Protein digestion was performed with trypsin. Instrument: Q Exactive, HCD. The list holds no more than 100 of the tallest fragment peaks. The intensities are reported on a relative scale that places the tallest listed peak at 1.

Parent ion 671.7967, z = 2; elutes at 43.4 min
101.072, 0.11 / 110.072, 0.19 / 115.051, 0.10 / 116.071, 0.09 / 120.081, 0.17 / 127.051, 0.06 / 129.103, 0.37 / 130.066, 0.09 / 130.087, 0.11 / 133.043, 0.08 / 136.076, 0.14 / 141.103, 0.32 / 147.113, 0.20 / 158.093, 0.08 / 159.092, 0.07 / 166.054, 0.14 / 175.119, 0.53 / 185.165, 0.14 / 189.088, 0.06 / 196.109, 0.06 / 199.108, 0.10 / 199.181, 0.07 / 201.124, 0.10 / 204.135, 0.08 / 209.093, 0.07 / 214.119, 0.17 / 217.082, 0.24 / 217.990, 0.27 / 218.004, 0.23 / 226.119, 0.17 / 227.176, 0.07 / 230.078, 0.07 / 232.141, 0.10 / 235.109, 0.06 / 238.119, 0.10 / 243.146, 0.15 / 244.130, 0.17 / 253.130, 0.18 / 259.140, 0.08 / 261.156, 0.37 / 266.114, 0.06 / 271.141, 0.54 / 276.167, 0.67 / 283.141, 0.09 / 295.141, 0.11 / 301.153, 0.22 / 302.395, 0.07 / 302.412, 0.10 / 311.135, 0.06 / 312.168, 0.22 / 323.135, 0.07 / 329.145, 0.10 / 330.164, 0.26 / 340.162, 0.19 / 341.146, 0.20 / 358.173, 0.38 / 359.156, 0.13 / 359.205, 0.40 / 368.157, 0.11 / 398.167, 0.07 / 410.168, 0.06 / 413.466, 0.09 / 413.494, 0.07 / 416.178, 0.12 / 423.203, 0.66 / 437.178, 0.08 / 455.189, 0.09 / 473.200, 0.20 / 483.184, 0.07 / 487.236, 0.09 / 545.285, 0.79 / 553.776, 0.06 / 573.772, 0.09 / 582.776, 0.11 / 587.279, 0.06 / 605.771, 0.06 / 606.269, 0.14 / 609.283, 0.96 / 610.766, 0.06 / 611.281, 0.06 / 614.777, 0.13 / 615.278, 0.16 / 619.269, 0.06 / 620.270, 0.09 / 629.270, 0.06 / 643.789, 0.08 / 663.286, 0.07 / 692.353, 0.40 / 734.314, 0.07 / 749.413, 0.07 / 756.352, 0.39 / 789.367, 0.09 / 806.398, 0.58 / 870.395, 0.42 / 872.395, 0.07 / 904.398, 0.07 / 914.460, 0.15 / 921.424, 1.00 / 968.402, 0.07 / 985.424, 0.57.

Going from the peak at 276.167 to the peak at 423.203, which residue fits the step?
The step is 147.036; methionine (M) with oxidation has residue mass 147.035 and matches it.

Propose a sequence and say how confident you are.
DK(+114.04)DNFWM(+15.99)TR (prob. 0.99)

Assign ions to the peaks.
921.424	y7-CH4SO
609.283	y4
545.285	y4-CH4SO
276.167	y2
423.203	y3
806.398	y6-CH4SO
985.424	y7
175.119	y1
870.395	y6
692.353	y5-CH4SO
359.205	y3-CH4SO
756.352	y5
358.173	b2
473.200	b3
341.146	b2-NH3
340.162	b2-H2O
120.081	immonium F
455.189	b3-H2O
259.140	y2-NH3
158.093	y1-NH3
159.092	immonium W
968.402	y7-NH3
663.286	precursor-NH3++
734.314	b5
605.771	y8-NH3++

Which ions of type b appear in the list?
b2, b3 and b5.

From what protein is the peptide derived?
Actin-related protein 2 (ACTR2, P61160), residues 367 to 375.

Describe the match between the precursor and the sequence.
With a calculated m/z of 671.7959, the error comes to +1.2 ppm.